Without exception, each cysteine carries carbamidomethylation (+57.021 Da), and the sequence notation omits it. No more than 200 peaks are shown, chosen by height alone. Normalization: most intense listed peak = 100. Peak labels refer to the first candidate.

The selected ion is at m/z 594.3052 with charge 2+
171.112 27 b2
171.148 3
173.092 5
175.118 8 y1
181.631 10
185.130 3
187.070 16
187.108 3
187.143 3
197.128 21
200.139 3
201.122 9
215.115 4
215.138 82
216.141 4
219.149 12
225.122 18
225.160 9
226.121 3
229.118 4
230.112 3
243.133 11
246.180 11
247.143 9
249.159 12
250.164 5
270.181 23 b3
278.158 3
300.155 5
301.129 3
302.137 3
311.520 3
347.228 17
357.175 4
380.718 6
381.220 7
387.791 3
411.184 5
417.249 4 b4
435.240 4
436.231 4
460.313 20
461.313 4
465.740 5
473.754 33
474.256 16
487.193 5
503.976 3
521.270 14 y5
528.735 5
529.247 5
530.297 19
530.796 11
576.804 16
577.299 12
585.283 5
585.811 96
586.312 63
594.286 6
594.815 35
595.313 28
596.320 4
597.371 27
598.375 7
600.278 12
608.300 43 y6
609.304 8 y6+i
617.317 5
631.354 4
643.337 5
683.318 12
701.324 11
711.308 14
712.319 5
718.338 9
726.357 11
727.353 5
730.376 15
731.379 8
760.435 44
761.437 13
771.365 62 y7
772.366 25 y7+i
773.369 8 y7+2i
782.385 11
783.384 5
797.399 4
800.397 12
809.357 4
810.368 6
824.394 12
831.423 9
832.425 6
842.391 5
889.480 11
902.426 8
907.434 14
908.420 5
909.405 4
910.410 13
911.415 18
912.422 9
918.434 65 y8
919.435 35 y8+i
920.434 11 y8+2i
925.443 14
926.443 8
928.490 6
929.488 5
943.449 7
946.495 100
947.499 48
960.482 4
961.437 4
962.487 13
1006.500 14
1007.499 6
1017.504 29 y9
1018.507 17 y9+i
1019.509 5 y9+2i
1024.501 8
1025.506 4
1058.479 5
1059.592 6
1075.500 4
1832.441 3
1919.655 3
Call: AVVFYSSASTR [0.99]
PTMs: none
Elemental formula: C53H82N14O17
Backbone bonds with an ion: 6 of 10
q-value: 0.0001
Species: Saccharomyces cerevisiae
Measured neutral mass: 1186.596 Da
Residues whose order the peaks leave open: A1-V2, S7-T10
Likely interfering peptide: ELGEYHLTVK (2+), giving b2 = 243.133, y2 = 246.180, b3 = 300.155, y3 = 347.228, y4 = 460.313, y5 = 597.371, y6 = 760.435, y7 = 889.480, b8 = 943.449, y8 = 946.495

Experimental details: Organism of origin: Saccharomyces cerevisiae. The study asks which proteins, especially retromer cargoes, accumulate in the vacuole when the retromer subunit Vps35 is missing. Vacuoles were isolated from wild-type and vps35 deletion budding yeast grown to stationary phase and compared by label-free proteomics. Recorded for this sample: strain: BY4741; material: isolated vacuoles; genotype: vps35 deletion; time: stationary phase. enzyme=trypsin. The instrument in this experiment was Orbitrap Eclipse; ions were fragmented by HCD.